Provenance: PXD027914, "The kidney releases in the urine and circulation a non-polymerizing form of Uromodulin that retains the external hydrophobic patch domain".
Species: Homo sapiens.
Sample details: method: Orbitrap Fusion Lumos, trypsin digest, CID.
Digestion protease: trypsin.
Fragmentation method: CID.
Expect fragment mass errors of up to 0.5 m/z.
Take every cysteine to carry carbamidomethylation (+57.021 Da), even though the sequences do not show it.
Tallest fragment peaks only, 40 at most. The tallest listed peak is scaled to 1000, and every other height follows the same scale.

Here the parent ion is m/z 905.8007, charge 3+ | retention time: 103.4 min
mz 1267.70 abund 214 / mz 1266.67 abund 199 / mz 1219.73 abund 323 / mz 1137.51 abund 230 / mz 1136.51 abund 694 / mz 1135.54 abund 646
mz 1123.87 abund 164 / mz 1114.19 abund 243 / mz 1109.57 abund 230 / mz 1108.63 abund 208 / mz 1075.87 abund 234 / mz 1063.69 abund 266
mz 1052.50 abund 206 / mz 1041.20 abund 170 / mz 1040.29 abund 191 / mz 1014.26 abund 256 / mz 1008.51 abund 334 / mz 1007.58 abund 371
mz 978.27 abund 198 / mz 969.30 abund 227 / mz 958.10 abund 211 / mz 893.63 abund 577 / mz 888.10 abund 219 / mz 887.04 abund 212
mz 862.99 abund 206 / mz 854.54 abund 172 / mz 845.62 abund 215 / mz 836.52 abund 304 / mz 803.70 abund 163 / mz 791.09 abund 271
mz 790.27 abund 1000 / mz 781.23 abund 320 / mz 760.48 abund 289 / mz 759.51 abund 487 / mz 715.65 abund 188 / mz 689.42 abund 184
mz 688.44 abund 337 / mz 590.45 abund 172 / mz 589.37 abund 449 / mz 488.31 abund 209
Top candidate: YLTWASRQEPSQ[Deamidated]GTTTFAVTSILR selected as M+1 (weak, 45%) / YLTWASRQ[Deamidated]EPSQGTTTFAVTSILR selected as M+1 (weak, 45%)
Species: Homo sapiens; Observed mass: 2714.380 Da (M+1 peak)
What each peak is, taking the likeliest candidate:
mz 1267.70 abund 214 unassigned / mz 1266.67 abund 199 y12 / mz 1219.73 abund 323 y22^2+ / mz 1137.51 abund 230 unassigned / mz 1136.51 abund 694 unassigned / mz 1135.54 abund 646 b9
mz 1123.87 abund 164 unassigned / mz 1114.19 abund 243 b20^2+ / mz 1109.57 abund 230 unassigned / mz 1108.63 abund 208 y10 / mz 1075.87 abund 234 unassigned / mz 1063.69 abund 266 b19^2+
mz 1052.50 abund 206 unassigned / mz 1041.20 abund 170 unassigned / mz 1040.29 abund 191 unassigned / mz 1014.26 abund 256 b18^2+ / mz 1008.51 abund 334 unassigned / mz 1007.58 abund 371 y9
mz 978.27 abund 198 unassigned / mz 969.30 abund 227 unassigned / mz 958.10 abund 211 unassigned / mz 893.63 abund 577 unassigned / mz 888.10 abund 219 unassigned / mz 887.04 abund 212 unassigned
mz 862.99 abund 206 unassigned / mz 854.54 abund 172 b15^2+ / mz 845.62 abund 215 unassigned / mz 836.52 abund 304 unassigned / mz 803.70 abund 163 unassigned / mz 791.09 abund 271 unassigned
mz 790.27 abund 1000 y15^2+ / mz 781.23 abund 320 unassigned / mz 760.48 abund 289 y7 iso1 / mz 759.51 abund 487 y7 / mz 715.65 abund 188 unassigned / mz 689.42 abund 184 y6 iso1
mz 688.44 abund 337 y6 / mz 590.45 abund 172 y5 iso1 / mz 589.37 abund 449 y5 / mz 488.31 abund 209 y4